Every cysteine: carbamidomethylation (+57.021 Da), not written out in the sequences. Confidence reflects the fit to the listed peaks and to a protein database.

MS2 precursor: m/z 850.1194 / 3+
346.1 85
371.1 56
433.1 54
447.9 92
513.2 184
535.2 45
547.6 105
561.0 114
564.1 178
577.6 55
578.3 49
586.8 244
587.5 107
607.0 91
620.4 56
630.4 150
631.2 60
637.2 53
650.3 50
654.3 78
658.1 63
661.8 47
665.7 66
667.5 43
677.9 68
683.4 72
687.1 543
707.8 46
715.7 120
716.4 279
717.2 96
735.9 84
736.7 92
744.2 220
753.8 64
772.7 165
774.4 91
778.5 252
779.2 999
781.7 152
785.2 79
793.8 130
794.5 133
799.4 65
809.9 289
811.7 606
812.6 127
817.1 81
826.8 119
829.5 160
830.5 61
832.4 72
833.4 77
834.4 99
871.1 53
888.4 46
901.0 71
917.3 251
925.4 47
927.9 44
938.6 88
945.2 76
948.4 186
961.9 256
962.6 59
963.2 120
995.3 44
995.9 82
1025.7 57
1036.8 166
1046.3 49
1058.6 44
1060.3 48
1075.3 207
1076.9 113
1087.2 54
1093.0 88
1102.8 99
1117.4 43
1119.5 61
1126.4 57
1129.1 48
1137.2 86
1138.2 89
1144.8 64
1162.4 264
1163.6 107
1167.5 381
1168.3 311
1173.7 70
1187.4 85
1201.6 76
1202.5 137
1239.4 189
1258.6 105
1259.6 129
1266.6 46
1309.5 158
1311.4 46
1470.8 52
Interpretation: DVPDNLKDKTIFSLDMGSLIAGAK
Confidence: near certain
Formula: C112H186N28O37S | Calculated mass: 2547.3254 Da | Bonds covered: 13 of 23 | Protein match: Chaperone protein ClpB (clpB, A0A2T5IAE4)
Marked peaks: 346.1 is y4 | 513.2 is b9^2 | 716.4 is y8 | 717.2 is y8 isotope | 779.2 is y22^3 | 793.8 is b14^2 | 811.7 is y23^3 | 826.8 is y16^2 | 917.3 is b16^2 | 948.4 is y18^2 | 1075.3 is y11 | 1093.0 is b20-18^2 | 1126.4 is b10 | 1162.4 is y12 | 1167.5 is y22^2 | 1201.6 is b23^2 | 1239.4 is b11 | 1309.5 is y13

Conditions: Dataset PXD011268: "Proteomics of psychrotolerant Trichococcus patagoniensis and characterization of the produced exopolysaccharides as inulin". Organism of origin: Trichococcus patagoniensis. The proteins underwent trypsin digestion. Instrument: LTQ Orbitrap; fragmentation: CID. Expect fragment mass errors of up to 0.5 m/z.